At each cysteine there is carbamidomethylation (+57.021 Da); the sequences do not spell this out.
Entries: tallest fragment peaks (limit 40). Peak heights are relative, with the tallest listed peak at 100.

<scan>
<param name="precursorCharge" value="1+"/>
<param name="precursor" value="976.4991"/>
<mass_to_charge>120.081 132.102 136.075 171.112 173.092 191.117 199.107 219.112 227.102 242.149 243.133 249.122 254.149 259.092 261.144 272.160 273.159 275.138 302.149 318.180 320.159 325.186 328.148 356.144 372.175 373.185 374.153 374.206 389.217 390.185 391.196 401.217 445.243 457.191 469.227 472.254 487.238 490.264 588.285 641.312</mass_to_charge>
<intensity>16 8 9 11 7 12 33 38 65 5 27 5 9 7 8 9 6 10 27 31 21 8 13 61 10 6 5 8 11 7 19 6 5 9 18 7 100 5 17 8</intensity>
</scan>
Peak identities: 132.102 is y1, 261.144 is y2, 390.185 is y3, 487.238 is y4, 588.285 is y5, 219.112 is b2, 318.180 is b3, 389.217 is b4, 490.264 is b5, 243.133 is y2-H2O, 372.175 is y3-H2O, 469.227 is y4-H2O, 641.312 is y6-H2O, 472.254 is b5-H2O, 191.117 is a2, 171.112 is internal AV, 173.092 is internal AT, 199.107 is internal TP, 227.102 is internal PE, 242.149 is internal AVA, 254.149 is internal VAT-H2O, 259.092 is internal EE, 272.160 is internal VAT, 328.148 is internal TPE, 356.144 is internal PEE, 457.191 is internal TPEE, 120.081 is immonium F
Candidate: FAVATPEEL
Reliability: 0.99
Alternative assignments: nothing close
PTMs: none | Precursor mass error: +0.5 ppm | Intensity explained: 80% | Backbone bonds with an ion: 7 of 8 | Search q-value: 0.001 | Protein: E3 ubiquitin-protein ligase AMFR (AMFR, Q9UKV5) | Residues: 326-334

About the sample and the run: No enzymatic digestion preceded the measurement of these peptides. MS/MS acquired on Orbitrap Fusion Lumos.